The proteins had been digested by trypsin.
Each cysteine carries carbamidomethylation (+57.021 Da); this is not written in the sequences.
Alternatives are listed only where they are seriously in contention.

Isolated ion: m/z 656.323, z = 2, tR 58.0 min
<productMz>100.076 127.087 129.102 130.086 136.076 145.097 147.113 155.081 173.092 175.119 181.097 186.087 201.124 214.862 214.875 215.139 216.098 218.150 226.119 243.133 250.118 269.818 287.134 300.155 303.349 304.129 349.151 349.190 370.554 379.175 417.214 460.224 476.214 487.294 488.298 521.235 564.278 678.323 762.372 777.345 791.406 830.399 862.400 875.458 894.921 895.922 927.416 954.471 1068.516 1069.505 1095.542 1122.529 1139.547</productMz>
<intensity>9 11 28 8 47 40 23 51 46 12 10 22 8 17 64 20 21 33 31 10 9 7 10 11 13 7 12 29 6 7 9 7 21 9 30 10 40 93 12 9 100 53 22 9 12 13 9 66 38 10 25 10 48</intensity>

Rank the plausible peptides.
ATANYLNSQMAK (99%)

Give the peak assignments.
129.10 (y1-H2O); 130.09 (y1-NH3); 136.08 (immonium Y); 145.10 (a2); 147.11 (y1); 155.08 (b2-H2O); 173.09 (b2); 186.09 (int AN); 201.12 (y2-NH3); 216.10 (int SQ); 218.15 (y2); 226.12 (b3-H2O); 287.13 (int TAN); 349.15 (int ANY); 349.19 (y3); 460.22 (y4-NH3); 521.24 (b5); 564.28 (y5); 678.32 (y6); 791.41 (y7); 954.47 (y8); 1068.52 (y9); 1122.53 (y10-NH3); 1139.55 (y10)

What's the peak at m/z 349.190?
m/z 349.190 corresponds to y3, i.e. the last 3 residues (MAK), charge 1+.